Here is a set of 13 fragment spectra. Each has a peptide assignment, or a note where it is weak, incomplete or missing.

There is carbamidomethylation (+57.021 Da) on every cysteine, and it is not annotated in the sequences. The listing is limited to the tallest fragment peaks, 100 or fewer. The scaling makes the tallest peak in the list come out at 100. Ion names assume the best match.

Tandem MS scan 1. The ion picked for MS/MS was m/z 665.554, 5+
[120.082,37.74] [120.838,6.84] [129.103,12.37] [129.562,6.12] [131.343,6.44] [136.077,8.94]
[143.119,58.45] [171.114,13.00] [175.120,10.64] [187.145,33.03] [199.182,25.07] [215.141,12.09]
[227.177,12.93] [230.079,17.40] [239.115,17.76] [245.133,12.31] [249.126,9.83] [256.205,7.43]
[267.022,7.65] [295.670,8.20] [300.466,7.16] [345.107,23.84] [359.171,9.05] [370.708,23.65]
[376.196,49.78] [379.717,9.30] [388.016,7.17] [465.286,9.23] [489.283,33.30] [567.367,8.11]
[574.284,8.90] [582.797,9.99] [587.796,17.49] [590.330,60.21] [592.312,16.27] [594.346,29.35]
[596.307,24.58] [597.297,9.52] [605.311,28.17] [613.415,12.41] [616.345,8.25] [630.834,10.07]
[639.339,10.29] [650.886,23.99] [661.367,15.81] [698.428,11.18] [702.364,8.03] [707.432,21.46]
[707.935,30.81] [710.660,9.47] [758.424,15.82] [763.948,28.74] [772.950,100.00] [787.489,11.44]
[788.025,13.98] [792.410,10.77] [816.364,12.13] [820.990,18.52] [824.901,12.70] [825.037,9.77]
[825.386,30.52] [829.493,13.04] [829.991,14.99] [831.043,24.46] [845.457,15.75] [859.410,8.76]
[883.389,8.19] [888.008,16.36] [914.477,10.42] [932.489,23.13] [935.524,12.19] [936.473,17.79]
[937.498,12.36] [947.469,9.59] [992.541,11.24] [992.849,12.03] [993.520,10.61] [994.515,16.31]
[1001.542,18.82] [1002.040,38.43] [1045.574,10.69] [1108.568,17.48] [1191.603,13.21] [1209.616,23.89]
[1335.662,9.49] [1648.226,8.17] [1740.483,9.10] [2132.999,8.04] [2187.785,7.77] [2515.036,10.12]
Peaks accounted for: no ion series assigned
Rank 1: none found

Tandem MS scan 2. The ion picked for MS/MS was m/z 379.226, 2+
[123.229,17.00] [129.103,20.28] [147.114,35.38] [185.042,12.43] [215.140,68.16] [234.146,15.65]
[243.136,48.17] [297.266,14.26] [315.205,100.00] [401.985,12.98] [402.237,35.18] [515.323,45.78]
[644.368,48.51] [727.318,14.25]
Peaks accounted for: y1 +K = 147.114, y3 +PA = 315.205, y4 +S = 402.237, y5 +L = 515.323, y6 +E = 644.368, b2 +LE = 243.136, y1-18 = 129.103, a2 = 215.140
Rank 1: LELSPAK
P(correct): 0.95
Matched intensity: 82%

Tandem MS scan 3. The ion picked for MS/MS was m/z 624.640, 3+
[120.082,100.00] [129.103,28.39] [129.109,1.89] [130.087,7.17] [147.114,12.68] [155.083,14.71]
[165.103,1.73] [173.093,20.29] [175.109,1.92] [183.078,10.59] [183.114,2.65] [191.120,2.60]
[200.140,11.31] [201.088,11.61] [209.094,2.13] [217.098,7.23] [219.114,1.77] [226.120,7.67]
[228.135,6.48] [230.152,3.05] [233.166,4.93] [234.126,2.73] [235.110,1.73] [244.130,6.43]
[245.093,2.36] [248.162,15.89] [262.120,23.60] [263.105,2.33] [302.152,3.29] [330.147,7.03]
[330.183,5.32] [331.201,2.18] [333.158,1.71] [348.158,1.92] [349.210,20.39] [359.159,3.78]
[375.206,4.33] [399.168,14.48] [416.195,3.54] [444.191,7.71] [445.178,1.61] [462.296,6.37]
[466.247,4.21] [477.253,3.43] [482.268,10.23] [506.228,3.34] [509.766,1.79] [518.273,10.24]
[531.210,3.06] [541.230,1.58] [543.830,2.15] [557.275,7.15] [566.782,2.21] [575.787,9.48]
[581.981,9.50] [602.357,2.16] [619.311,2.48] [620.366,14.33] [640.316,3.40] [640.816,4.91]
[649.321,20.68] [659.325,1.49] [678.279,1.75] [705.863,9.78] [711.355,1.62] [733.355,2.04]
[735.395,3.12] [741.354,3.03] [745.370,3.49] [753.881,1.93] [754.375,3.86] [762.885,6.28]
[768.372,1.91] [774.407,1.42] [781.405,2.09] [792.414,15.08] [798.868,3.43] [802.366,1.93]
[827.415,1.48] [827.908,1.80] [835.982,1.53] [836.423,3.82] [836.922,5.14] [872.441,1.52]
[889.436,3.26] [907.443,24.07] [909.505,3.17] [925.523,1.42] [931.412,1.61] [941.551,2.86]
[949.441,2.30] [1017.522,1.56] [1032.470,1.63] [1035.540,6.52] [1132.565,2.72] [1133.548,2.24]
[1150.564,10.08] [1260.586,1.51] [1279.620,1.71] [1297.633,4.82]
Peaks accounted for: no ion series assigned
Rank 1: none found

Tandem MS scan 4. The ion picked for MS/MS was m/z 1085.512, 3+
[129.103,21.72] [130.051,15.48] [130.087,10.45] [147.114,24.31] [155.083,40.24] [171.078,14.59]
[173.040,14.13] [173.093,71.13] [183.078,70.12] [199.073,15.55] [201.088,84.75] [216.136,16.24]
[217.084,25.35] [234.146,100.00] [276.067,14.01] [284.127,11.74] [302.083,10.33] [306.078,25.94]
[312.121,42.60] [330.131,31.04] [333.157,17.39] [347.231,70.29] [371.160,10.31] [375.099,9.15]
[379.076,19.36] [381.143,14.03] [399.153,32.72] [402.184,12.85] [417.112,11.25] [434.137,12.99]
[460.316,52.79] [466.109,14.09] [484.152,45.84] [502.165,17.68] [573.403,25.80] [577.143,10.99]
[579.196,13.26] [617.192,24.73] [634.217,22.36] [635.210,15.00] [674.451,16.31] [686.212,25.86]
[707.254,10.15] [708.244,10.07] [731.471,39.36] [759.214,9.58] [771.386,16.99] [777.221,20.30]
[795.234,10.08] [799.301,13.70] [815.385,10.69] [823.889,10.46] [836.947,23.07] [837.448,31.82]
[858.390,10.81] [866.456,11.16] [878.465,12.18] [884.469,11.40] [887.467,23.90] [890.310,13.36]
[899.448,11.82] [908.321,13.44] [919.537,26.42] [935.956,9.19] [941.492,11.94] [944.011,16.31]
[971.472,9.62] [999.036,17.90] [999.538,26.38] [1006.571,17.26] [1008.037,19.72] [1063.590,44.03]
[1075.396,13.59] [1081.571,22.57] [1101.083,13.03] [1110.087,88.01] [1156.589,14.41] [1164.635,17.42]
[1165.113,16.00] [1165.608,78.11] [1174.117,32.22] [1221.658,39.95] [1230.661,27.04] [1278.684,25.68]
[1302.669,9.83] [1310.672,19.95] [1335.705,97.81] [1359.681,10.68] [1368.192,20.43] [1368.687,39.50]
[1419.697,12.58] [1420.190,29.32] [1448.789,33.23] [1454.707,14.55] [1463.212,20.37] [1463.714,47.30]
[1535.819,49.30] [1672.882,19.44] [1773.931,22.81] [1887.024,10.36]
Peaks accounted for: no ion series assigned
Rank 1: none found

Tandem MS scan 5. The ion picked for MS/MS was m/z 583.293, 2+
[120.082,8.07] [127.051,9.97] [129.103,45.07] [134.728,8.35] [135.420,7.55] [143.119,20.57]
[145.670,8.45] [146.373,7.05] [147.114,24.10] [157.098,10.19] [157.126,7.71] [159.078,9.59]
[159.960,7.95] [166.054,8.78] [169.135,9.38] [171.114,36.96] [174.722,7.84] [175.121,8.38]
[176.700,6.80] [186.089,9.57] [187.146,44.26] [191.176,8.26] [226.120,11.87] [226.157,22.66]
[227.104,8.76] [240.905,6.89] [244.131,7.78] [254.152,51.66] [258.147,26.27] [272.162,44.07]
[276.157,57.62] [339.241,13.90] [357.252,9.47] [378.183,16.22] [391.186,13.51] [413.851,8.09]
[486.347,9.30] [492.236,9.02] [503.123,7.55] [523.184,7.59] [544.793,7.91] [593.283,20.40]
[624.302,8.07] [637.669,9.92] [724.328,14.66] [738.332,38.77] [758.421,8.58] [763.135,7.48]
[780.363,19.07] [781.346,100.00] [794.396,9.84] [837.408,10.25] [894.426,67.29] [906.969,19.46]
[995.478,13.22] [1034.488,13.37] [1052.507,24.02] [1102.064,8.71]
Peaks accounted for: no ion series assigned
Rank 1: no confident match

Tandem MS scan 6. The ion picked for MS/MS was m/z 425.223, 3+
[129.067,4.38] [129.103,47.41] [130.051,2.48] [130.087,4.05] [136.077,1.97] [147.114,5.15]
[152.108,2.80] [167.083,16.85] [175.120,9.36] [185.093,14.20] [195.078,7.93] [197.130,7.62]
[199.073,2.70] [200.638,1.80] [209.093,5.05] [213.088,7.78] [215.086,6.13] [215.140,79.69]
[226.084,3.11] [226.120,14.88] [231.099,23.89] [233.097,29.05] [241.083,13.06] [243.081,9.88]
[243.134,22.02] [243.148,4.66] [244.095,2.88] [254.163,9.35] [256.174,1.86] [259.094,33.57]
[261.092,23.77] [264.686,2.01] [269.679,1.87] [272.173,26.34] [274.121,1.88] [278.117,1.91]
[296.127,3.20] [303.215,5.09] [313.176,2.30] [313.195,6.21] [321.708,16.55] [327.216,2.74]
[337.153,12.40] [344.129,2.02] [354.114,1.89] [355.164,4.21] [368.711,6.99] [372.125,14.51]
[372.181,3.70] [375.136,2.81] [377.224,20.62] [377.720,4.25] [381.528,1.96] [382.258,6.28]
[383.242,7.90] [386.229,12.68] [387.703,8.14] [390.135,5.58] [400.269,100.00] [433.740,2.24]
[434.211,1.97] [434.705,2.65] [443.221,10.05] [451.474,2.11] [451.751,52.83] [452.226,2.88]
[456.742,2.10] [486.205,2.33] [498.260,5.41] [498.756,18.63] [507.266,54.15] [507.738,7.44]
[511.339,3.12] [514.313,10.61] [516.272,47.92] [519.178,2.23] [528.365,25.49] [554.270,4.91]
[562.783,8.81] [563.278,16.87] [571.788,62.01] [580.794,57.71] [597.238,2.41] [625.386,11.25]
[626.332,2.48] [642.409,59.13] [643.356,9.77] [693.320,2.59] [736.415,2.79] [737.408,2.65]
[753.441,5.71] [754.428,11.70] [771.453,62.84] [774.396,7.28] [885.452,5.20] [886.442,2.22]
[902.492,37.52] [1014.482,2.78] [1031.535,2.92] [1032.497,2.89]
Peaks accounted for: no ion series assigned
Rank 1: unidentified

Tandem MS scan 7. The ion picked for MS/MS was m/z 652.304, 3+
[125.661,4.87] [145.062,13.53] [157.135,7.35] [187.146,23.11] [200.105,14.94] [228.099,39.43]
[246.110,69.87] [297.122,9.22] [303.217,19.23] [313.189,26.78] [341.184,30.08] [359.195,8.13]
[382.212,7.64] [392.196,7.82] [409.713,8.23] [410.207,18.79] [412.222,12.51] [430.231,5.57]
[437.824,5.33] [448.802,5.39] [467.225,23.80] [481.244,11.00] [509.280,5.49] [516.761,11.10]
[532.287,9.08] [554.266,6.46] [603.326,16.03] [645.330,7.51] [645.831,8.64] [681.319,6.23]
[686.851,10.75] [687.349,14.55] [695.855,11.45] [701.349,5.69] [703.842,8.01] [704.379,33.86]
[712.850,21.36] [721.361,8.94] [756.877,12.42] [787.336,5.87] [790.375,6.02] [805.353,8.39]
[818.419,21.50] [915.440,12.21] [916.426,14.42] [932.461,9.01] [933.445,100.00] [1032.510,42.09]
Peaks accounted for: no ion series assigned
Rank 1: unknown

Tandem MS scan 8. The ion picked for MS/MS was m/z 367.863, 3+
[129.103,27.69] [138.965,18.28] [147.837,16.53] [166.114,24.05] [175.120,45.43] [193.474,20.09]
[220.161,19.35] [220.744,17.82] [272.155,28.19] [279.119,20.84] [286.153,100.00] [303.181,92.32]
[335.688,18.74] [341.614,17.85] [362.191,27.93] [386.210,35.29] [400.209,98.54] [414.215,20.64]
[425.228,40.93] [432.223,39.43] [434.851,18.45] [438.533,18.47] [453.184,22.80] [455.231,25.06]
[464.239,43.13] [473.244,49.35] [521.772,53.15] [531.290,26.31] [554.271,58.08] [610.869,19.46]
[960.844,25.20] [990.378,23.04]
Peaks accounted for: y1 +R = 175.120, y2 +Q = 303.181, y3 +E = 432.223, y4 +V = 531.290, y7^2 +REE = 473.244, b4^2 = 286.153, b5^2 +V = 335.688, b6^2 +E = 400.209, b7^2 +Q = 464.239, y3-18 = 414.215, b3-17 = 425.228, b4-17 = 554.271, b7-18^2 = 455.231, prec-17^3 = 362.191
Rank 1: RREEVEQR
P(correct): 0.90
Matched intensity: 62%

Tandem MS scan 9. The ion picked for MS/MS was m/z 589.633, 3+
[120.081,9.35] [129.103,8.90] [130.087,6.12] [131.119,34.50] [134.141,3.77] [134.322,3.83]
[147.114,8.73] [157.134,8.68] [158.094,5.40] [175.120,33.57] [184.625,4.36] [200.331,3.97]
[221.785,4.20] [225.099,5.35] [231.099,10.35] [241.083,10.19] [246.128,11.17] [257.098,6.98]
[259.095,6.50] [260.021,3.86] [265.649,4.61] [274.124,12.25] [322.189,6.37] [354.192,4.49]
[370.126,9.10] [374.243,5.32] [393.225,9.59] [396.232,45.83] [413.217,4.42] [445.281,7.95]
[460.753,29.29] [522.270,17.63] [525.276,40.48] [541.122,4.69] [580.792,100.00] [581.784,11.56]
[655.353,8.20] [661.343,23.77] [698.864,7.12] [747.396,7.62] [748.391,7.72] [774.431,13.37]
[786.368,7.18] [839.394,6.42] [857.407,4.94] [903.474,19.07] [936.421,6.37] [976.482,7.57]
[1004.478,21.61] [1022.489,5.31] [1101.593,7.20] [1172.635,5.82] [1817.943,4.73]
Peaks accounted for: y1 +K = 147.114, y3 +NI = 374.243, y4 +A = 445.281, y10 = 1101.593, y11 +A = 1172.635, y12^2 +H = 655.353, y13^2 +S = 698.864, y14^2 +P = 747.396, b2 +LC = 274.124, y1-18 = 129.103, y1-17 = 130.087, a2 = 246.128
Rank 1: LCPSHADSLNNLANIK
P(correct): 0.90
Matched intensity: 14%

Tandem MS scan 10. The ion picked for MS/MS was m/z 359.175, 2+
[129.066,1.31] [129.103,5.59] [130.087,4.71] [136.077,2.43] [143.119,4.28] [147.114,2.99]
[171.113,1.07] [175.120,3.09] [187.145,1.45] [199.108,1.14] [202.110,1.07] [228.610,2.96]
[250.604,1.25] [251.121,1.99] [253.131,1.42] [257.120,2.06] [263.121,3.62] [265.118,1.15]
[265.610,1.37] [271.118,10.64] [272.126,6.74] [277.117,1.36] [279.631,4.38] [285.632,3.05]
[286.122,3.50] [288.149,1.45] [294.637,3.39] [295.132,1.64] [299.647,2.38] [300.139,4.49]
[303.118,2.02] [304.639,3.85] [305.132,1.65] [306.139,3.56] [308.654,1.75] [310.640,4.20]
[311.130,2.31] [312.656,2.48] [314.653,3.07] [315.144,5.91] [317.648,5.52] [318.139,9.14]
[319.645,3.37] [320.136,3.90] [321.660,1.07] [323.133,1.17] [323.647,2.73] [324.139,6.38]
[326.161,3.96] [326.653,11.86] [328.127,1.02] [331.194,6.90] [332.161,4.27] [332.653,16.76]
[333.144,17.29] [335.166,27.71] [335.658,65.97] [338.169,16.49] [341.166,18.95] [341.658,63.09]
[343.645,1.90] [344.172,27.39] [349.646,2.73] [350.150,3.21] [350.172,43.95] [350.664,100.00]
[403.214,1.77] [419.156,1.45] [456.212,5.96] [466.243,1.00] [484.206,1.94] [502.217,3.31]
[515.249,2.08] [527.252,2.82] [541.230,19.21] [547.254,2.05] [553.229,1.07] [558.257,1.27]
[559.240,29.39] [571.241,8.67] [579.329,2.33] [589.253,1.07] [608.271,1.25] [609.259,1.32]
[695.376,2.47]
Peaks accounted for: no ion series assigned
Rank 1: no confident match

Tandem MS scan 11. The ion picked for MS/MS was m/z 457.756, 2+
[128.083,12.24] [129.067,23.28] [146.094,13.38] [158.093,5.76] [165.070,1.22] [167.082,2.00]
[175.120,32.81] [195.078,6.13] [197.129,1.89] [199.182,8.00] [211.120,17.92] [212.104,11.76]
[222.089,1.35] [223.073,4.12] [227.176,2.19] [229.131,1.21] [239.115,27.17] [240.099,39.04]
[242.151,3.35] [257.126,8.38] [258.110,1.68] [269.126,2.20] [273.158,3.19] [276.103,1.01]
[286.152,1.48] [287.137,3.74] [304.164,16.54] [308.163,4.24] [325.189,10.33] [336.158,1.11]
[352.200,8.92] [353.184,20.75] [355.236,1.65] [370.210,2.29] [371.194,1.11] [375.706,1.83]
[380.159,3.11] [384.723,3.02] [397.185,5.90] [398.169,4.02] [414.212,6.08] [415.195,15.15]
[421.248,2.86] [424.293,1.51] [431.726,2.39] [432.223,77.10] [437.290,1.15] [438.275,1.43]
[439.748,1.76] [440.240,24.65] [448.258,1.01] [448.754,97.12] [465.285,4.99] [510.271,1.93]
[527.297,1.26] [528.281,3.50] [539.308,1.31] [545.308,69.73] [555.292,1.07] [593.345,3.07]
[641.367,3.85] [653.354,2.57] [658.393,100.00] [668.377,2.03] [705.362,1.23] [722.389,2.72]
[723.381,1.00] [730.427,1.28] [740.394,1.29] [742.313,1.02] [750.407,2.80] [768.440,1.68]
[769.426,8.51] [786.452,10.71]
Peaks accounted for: no ion series assigned
Rank 1: unknown

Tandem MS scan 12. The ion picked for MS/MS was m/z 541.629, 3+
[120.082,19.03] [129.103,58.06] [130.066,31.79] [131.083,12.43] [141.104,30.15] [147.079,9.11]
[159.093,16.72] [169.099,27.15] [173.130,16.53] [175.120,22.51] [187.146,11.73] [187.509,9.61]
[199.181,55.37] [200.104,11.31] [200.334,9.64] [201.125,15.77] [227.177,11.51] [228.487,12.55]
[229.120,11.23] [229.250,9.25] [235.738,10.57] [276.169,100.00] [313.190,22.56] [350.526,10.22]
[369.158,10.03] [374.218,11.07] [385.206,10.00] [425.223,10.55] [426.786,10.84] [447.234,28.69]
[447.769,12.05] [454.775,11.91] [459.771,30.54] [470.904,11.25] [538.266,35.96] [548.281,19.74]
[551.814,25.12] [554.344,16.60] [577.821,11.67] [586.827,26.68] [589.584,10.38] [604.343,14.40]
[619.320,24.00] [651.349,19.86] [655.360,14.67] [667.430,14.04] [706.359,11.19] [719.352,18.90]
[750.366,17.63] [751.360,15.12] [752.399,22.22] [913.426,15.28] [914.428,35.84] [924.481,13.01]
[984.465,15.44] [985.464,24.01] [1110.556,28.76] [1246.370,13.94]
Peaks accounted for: y1 +R = 175.120, y2 +T = 276.169, y4 +FD = 538.266, y5 +I = 651.349, y6 +T = 752.399, y8 +TA = 924.481, y10 +GE = 1110.556, y12^3 +TK = 447.234, b2 +II = 227.177, a2 = 199.181, imm F = 120.082
Rank 1: IIGTKGETATIFDTR
P(correct): 0.98
Matched intensity: 31%

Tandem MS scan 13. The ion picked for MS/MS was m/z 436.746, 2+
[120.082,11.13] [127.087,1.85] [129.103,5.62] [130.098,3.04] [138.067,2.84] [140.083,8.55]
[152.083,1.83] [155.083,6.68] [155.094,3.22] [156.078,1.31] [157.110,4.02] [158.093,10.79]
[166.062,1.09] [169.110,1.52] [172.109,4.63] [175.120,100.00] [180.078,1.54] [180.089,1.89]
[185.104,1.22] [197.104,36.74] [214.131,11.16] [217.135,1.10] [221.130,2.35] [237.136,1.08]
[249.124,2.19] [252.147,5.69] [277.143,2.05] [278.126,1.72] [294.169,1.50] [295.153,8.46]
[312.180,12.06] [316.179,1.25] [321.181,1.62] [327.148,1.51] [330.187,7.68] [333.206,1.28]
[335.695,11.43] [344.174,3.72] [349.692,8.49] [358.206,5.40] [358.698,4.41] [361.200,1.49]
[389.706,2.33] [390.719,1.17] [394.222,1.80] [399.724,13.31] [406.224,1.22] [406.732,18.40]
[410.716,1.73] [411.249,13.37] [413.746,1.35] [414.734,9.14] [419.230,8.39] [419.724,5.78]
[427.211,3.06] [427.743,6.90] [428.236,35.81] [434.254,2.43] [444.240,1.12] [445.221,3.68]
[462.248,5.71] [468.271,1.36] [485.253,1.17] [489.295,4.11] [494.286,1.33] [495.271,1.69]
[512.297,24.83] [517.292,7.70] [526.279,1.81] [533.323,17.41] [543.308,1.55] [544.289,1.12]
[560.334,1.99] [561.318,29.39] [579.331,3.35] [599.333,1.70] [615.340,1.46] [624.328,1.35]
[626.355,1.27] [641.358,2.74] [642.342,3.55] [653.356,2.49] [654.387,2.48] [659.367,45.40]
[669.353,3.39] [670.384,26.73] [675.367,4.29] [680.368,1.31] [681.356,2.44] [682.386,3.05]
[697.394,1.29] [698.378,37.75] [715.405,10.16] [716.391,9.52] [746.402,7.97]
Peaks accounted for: y1 +R = 175.120, y2 +H = 312.180, y3 +V = 411.249, y4 +T = 512.297, y5 +F = 659.367, y5^2 = 330.187, b2 +GR = 214.131, b3 +F = 361.200, b4 +T = 462.248, b5 +V = 561.318, b6 +H = 698.378, b6^2 = 349.692, y1-18 = 157.110, y1-17 = 158.093, y2-18 = 294.169, y2-17 = 295.153, y3-17 = 394.222, y4-18 = 494.286, y4-17 = 495.271, y5-18 = 641.358, y5-17 = 642.342, y5-18^2 = 321.181, y6-17^2 = 399.724, b2-17 = 197.104, b3-17 = 344.174, b4-18 = 444.240, b4-17 = 445.221, b5-18 = 543.308, b5-17 = 544.289, b6-18 = 680.368, b6-17 = 681.356, a3 = 333.206, a4 = 434.254, a5 = 533.323, a6 = 670.384, prec-18^2 = 427.743, prec-17^2 = 428.236, FT-28 internal = 221.130, VH internal = 237.136, FT internal = 249.124, FTVH internal = 485.253, imm F = 120.082
Rank 1: GRFTVHR
P(correct): 0.80
Other candidates: none of these (0.20)

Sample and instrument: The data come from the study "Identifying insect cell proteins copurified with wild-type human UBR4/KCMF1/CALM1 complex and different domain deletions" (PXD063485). The sample was prepared from Trichoplusia ni. Human UBR4/KCMF1/CALM1 E4 ubiquitin ligase complexes (wild type and deletions of the KCMF1 ZZ-DZB domain, the UBR4 BS2 domain or the UBR4 UBL domain) were purified from insect cells. LC-MS identified insect proteins that copurify with the complexes, looking for proteins lost on domain deletion. Digests with three proteases were used to map the native N-termini of the copurified proteins. Each run is a combined search result covering several complex variants. Complexes overexpressed in High Five cells, purified by HisTrap and size-exclusion chromatography; in-solution urea denaturation, DTT/IAA, digestion with trypsin, LysC or AspN (semi-specific N-terminal search); Orbitrap Exploris 480. Conditions of this sample: strain: High Five cells; material: purified recombinant human UBR4/KCMF1/CALM1 complex with copurified insect proteins; extract: HisTrap affinity and size-exclusion purification. Proteins were digested with trypsin. The instrument in this experiment was Orbitrap Exploris 480; ions were fragmented by HCD.